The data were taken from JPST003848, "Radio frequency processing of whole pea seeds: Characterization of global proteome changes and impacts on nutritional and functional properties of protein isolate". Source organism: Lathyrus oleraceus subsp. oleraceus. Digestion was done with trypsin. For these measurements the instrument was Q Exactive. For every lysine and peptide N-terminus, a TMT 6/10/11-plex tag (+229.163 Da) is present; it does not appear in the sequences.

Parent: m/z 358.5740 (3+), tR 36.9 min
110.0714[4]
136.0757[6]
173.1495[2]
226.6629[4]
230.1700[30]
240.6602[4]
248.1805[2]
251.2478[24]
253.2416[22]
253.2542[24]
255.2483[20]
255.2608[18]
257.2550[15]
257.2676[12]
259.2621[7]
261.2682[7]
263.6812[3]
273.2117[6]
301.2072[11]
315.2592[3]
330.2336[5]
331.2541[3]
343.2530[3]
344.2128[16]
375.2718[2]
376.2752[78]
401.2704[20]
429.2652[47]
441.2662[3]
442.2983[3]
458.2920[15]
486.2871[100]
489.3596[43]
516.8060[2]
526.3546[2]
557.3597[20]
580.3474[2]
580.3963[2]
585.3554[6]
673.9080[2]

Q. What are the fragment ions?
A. 376.2752 -> y1 +K, 489.3596 -> y2 +L, 301.2072 -> b1 +A, 429.2652 -> b3 +GA, 486.2871 -> b4 +G, 585.3554 -> b5 +V, 273.2117 -> a1, 330.2336 -> a2, 401.2704 -> a3, 458.2920 -> a4, 557.3597 -> a5, 230.1700 -> tag ion

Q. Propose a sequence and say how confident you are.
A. AGAGVLK
Match confidence: very high
Also possible: none

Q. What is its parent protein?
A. phosphopyruvate hydratase (KIW84_031434, A0A9D4XT24, Pisum sativum), residues 126 to 132 (shared; other genes: 1).

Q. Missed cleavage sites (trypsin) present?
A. None were missed.